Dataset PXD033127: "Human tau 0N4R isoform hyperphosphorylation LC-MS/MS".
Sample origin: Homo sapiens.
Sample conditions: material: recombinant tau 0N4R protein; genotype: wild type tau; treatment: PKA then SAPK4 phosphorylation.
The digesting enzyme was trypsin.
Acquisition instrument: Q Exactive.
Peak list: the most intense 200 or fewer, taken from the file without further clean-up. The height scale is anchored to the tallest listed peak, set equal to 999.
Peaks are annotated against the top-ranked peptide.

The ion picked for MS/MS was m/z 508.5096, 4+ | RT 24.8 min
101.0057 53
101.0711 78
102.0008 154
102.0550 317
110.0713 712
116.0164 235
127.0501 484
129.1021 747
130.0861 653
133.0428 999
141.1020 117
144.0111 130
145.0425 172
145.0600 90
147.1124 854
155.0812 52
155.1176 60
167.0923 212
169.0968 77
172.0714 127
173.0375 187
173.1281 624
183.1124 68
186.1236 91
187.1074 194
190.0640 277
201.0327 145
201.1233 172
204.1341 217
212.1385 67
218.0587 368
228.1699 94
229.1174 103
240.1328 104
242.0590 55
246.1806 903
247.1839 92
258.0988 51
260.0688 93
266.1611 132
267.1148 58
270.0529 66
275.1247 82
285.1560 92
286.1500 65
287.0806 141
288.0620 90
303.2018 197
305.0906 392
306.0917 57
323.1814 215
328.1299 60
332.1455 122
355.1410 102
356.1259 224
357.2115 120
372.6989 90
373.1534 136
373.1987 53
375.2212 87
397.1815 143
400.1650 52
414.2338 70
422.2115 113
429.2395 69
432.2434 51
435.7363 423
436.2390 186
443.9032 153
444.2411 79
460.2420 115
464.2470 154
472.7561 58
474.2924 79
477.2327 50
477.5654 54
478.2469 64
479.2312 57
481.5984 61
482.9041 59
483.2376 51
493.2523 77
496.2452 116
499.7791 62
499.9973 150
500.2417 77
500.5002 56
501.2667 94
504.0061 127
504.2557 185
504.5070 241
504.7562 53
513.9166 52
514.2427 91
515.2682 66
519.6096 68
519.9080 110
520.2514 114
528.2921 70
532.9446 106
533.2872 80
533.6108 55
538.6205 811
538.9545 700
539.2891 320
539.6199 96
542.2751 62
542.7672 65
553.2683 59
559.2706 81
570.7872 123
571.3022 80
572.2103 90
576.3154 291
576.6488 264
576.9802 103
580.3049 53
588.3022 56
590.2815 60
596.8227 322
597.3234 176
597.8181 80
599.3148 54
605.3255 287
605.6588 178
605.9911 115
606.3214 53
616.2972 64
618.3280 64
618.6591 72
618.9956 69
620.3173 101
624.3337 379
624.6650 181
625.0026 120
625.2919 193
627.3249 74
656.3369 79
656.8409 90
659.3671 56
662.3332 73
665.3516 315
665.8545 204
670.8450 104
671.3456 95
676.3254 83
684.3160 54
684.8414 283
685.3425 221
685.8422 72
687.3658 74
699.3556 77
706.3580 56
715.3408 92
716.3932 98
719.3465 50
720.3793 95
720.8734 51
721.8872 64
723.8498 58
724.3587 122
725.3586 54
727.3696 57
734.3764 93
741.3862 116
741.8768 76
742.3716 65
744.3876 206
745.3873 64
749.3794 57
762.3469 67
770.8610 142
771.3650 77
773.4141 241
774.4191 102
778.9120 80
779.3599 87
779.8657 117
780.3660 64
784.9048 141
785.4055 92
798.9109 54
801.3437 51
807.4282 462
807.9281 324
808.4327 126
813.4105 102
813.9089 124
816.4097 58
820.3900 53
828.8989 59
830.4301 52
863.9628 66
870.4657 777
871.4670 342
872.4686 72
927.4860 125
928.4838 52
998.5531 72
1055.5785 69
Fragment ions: y1 at 147.11, y2 at 246.18, y3 at 375.22, y4 at 474.29, y6 at 659.37, y7 at 716.39, y8 at 773.41, y9 at 870.47, y9^2 at 435.74, y10 at 998.55, y10^2 at 499.78, y11^2 at 596.82, y12^2 at 665.35, y12^3 at 443.90, y13^2 at 721.89, y13^3 at 481.60, y14^2 at 778.91, y14^3 at 519.61, y15^2 at 807.43, y15^3 at 538.62, y16^2 at 863.96, y16^3 at 576.32, y17^3 at 605.33, y18^3 at 624.33, b2 at 218.06, b3 at 305.09, b14^2 at 715.34, b14^3 at 477.23, b15^2 at 779.36, b16^2 at 828.90, y1-H2O at 129.10, y1-NH3 at 130.09, y2-H2O at 228.17, y3-H2O at 357.21, y12-NH3^2 at 656.84, y15-NH3^2 at 798.91, y18-NH3^2 at 927.49, b3-H2O at 287.08, b4-H2O at 400.17, b6-NH3 at 572.21, b7-H2O at 684.32, b15-NH3^2 at 770.86, b16-NH3^2 at 820.39, a1 at 133.04, a2 at 190.06, prec-H2O^4 at 504.01, prec-NH3^4 at 504.26, int GS-H2O at 127.05, int GS at 145.06, int PG at 155.08, int GN at 172.07, int SL-CO at 173.13, int SL-H2O at 183.11, int SL at 201.12, int VE at 229.12, int LGN at 285.16, int H(cam)K at 323.18, int HH(cam) at 332.15, int PGGGQ at 397.18, int GNIH at 422.21, int HH(cam)K at 460.24, int NIHH(cam) at 559.27, immonium Q at 101.07, immonium E at 102.06, immonium H at 110.07, y2 iso1 at 247.18, b3 iso1 at 306.09, y9^2 iso1 at 436.24, y12^3 iso1 at 444.24, b14^3 iso1 at 477.57, prec-NH3^4 iso1 at 504.51, prec-NH3^4 iso2 at 504.76, y15^3 iso1 at 538.95, y15^3 iso2 at 539.29, y15^3 iso3 at 539.62, y16^3 iso1 at 576.65, y16^3 iso2 at 576.98, y11^2 iso1 at 597.32, y17^3 iso1 at 605.66, y17^3 iso2 at 605.99, y17^3 iso3 at 606.32, y18^3 iso1 at 624.67, y18^3 iso2 at 625.00, y12^2 iso1 at 665.85, b15-NH3^2 iso1 at 771.37, y8 iso1 at 774.42, b15^2 iso1 at 779.87, b15^2 iso2 at 780.37, y15^2 iso1 at 807.93, y15^2 iso2 at 808.43, y9 iso1 at 871.47, y9 iso2 at 872.47
Peptide: C(cam)GSLGNIHH(cam)KPGGGQVEVK - possible / C(cam)GSLGNIHHK(cam)PGGGQVEVK - unlikely / C(cam)GSLGNIH(cam)HKPGGGQVEVK - unlikely
The peaks do not settle the modification site.
Observed mass: 2030.009 Da